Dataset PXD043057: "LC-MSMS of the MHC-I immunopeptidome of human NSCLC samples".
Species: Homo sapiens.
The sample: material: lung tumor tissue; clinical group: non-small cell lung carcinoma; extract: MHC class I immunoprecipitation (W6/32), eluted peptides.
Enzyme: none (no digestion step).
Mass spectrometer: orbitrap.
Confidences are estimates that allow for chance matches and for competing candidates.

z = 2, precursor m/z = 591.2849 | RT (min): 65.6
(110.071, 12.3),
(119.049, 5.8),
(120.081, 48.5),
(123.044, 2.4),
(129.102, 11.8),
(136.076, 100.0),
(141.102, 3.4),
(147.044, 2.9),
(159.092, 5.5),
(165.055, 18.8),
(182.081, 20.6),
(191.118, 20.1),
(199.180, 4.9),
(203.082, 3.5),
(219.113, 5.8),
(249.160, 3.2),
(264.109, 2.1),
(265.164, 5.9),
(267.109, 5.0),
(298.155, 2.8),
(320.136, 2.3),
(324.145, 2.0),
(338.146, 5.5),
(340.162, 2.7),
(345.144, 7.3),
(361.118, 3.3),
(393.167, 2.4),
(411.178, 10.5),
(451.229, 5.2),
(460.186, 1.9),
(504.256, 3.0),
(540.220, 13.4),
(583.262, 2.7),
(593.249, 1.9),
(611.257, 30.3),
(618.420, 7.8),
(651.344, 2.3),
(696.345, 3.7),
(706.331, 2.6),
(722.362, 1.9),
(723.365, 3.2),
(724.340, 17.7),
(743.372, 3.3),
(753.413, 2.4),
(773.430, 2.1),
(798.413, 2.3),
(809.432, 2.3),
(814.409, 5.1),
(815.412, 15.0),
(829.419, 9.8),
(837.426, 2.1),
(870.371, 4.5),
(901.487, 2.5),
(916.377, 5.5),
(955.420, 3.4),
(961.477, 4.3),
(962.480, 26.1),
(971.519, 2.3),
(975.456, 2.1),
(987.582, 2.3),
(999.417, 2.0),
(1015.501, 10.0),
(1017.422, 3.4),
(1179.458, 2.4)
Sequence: SWHEALLYY
How sure: 0.99
Other candidates: nothing close
Mass error: -0.1 ppm
Explained intensity: 48%
Backbone bonds with an ion: 6 of 8
Protein's organism: Homo sapiens
Observed mass: 1180.555 Da
Fragment matches:
110.071	immonium H
136.076	immonium Y
159.092	immonium W
182.081	y1+
267.109	internal HE
320.136	internal HEA-H2O
324.145	internal WH
338.146	internal HEA
345.144	y2+
393.167	b3-H2O+
411.178	b3+
451.229	internal HEAL
540.220	b4+
583.262	a5+
593.249	b5-H2O+
611.257	b5+
696.345	a6+
706.331	b6-H2O+
724.340	b6+
809.432	a7+
837.426	b7+
Probably co-isolated: AFFAERLYY (2+), giving b2+ 219.113, b6+ 722.362, y5+ 743.372, y6+ 814.409, y7+ 961.477